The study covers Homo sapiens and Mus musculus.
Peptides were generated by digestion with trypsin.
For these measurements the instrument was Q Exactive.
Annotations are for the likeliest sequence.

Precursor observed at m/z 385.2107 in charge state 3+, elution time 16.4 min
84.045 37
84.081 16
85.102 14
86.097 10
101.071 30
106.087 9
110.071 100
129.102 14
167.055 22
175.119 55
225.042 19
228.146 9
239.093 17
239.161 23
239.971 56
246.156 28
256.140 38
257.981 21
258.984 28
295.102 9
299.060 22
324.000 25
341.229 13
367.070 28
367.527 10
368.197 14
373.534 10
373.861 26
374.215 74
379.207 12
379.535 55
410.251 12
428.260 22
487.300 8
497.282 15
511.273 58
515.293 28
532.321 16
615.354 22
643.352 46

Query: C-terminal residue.
Arginine, written R.

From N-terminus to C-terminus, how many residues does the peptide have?
10 residues.

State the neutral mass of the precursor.
1152.610 Da, which is the difference m/z − 1.00728 multiplied by 3.

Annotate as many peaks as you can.
* 175.119 = y1
* 246.156 = y2
* 374.215 = y3
* 511.273 = y4
* 256.140 = y4 2+
* 228.146 = b2
* 341.229 = b3
* 428.260 = b4
* 515.293 = b5
* 643.352 = b6
* 410.251 = b4-H2O
* 497.282 = b5-H2O
* 487.300 = a5
* 615.354 = a6
* 379.207 = precursor-H2O 3+
* 379.535 = precursor-NH3 3+
* 84.045 = Imm-Q-NH3
* 86.097 = Imm-L/I
* 101.071 = Imm-Q
* 110.071 = Imm-H

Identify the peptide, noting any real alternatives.
RALSSQHQAR
Confidence: near certain, 99%

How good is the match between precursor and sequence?
Calculated m/z: 385.2110; error: -0.8 ppm.

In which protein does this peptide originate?
Endoplasmic reticulum chaperone BiP (HSPA5, P11021, Homo sapiens), residues 297 to 306; the same sequence is also encoded elsewhere (other genes: 1).

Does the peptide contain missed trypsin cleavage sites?
Yes, 1; the enzyme did not cut after R1.

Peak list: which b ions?
b2, b3, b4, b5 and b6.